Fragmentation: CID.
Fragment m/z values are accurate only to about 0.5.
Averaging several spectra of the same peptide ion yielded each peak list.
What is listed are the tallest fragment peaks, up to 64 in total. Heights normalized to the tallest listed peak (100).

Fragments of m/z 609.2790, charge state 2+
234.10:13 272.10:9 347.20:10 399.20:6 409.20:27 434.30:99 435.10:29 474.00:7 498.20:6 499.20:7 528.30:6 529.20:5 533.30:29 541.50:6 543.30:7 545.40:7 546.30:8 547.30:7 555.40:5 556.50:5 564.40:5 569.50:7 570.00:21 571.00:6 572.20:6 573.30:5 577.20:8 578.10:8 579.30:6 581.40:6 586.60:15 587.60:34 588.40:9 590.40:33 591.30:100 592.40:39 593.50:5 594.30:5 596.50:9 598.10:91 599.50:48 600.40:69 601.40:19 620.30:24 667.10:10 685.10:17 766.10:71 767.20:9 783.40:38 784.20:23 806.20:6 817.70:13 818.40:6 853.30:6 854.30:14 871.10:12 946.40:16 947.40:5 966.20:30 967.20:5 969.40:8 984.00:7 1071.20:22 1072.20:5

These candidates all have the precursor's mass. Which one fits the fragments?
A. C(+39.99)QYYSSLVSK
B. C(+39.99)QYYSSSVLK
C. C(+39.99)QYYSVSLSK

C fits best. Matched ions (b and y): 12 for A, 10 for B and 14 for C.

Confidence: high
Marked peaks: y4 = 434.30; b4 = 598.10; precursor-H2O^2 = 600.40; y7 = 783.40; y5 = 533.30; b3 = 435.10; y6 = 620.30; b5 = 685.10; y8 = 946.40; b7-NH3 = 854.30; y2 = 234.10; y3 = 347.20; b5-H2O = 667.10; b2 = 272.10; b7-H2O = 853.30; y8+i = 947.40